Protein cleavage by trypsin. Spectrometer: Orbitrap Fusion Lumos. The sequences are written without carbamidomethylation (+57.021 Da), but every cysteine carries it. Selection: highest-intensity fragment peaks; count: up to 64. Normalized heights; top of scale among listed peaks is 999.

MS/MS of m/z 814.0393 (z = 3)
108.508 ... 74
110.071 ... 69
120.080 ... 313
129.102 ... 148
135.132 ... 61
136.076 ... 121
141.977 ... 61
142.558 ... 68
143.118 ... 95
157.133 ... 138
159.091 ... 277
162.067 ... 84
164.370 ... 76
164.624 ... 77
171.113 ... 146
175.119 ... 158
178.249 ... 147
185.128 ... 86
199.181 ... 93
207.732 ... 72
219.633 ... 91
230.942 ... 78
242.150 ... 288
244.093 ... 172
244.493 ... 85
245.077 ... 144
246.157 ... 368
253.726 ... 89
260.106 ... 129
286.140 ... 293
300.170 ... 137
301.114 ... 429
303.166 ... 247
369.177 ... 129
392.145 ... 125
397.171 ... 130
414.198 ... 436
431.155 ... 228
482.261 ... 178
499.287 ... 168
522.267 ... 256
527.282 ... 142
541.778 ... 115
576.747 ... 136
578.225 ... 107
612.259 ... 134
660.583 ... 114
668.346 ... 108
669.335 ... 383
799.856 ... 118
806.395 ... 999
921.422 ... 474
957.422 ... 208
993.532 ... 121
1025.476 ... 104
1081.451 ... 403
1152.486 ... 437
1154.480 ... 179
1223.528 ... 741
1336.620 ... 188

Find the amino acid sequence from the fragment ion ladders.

Precursor neutral mass is 2439.096 Da (m/z 814.0393, charge state 3+).

y ladder, read from the C-terminal end, beginning with water plus a proton (19.018):
y1 175.119: +156.101 = R
y2 246.157: +71.038 = A
y4 522.267: +276.110 = a mass that would fit E + F
y5 669.335: +147.068 = F
y6 806.395: +137.060 = H
y7 921.422: +115.027 = a mass that would fit D
y8 1081.451: +160.029 = C(+57.02)
y9 1152.486: +71.035 = A
y10 1223.528: +71.042 = A
y11 1336.620: +113.092 = L/I
The whole peptide (MH+) lies 1103.48 above the last y ion, matching a gap of unknown composition

With a proton (1.007) as the starting point, the b ladder from the N-terminus reads:
b2 171.113: +170.106 = a mass that would fit A + V, or G + L/I
b3 286.140: +115.027 = D
b4 414.198: +128.058 = Q
b5 527.282: +113.084 = L/I
b ion 957.422: +430.140 = a gap of unknown composition

The complement of y 1336.620 lies 147.07 from b 957.422: F

Sequence with mass gaps: [170.106 Da]DQL[430.140 Da]FLAAC[115.027 Da]HF[276.110 Da]AR. L stands for leucine or isoleucine, which have the same mass.

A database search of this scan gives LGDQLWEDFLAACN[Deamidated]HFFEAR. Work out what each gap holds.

170.106 Da is LG, whose residues add up to 170.106.
430.140 Da is WED, whose residues add up to 430.149.
115.027 Da is N[Deamidated], whose residues add up to 115.027.
276.110 Da is FE, whose residues add up to 276.111.
Its calculated mass is 2439.095 Da, and the precursor gives 2439.096.

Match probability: 99%
Ions assigned:
- 175.119: y1
- 246.157: y2
- 522.267: y4
- 669.335: y5
- 806.395: y6
- 921.422: y7
- 1081.451: y8
- 1152.486: y9
- 576.747: y9^2
- 1223.528: y10
- 1336.620: y11
- 799.856: y13^2
- 171.113: b2
- 286.140: b3
- 414.198: b4
- 527.282: b5
- 957.422: b8
- 397.171: b4-NH3
- 143.118: a2
- 499.287: a5
- 157.133: int(LA-CO)
- 185.128: int(LA)
- 242.150: int(QL)
- 244.093: int(DQ)
- 245.077: int(ED)
- 300.170: int(LW)
- 301.114: int(GDQ)
- 392.145: int(EDF)
- 431.155: int(WED)
- 578.225: int(WEDF)
- 110.071: imm(H)
- 120.080: imm(F)
- 159.091: imm(W)